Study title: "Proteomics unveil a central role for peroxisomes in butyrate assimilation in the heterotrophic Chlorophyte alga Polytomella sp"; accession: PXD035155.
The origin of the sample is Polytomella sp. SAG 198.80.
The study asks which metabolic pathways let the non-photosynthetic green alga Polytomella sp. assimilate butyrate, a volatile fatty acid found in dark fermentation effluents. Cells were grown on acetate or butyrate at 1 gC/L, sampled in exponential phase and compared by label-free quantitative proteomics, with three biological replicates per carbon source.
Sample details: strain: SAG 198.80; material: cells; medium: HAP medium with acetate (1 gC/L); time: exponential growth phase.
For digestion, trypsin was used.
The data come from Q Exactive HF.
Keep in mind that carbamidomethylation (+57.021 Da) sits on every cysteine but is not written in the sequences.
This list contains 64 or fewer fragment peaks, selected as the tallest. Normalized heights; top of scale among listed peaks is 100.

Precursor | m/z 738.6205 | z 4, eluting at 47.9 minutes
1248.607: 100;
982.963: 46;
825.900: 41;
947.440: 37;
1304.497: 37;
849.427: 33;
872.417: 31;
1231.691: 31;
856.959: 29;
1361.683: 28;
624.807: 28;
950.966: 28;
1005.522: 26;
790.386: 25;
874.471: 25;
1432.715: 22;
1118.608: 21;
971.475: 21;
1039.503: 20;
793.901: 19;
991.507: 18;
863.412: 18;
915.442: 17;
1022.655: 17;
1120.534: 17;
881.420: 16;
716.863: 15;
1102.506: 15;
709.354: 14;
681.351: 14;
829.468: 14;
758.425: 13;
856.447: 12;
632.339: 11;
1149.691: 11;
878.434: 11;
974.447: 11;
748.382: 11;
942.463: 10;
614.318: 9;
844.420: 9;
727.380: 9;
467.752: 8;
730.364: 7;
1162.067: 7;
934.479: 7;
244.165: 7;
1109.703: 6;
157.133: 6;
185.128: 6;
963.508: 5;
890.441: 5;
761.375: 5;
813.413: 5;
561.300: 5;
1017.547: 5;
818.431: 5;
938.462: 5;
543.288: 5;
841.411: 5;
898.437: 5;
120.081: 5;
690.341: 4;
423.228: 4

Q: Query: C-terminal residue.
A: Lysine, K.

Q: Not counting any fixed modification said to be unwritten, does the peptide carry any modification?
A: Yep: oxidation on M14.

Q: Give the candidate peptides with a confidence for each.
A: ALFTQALELADQAM[+15.9949]AIGAEKDQEESKK, 0.99

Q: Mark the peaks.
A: 748.382: y6+, 863.412: y7+, 991.507: y8+, 1120.534: y9+, 1248.607: y11+, 624.807: y11++, 1361.683: y12+, 681.351: y12++, 1432.715: y13+, 716.863: y13++, 790.386: y14++, 825.900: y15++, 947.440: y17++, 982.963: y18++, 1039.503: y19++, 185.128: b2+, 561.300: b5+, 632.339: b6+, 874.471: b8+, 730.364: y6-H2O+, 793.901: y15-CH4SO++, 881.420: y16-NH3++, 915.442: y17-CH4SO++, 950.966: y18-CH4SO++, 974.447: y18-NH3++, 543.288: b5-H2O+, 614.318: b6-H2O+, 856.447: b8-H2O+, 157.133: a2+, 120.081: imm(F)

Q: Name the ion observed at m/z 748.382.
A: It is y6+ at m/z 748.382: the last 6 residues (QEESKK), charge 1+.

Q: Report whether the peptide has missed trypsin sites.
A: 2, located after K20 and K26.

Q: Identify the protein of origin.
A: PB1 domain-containing protein (PPAR00522_LOCUS13407, A0A7S0V5M7, Polytomella parva), residues 509 to 535.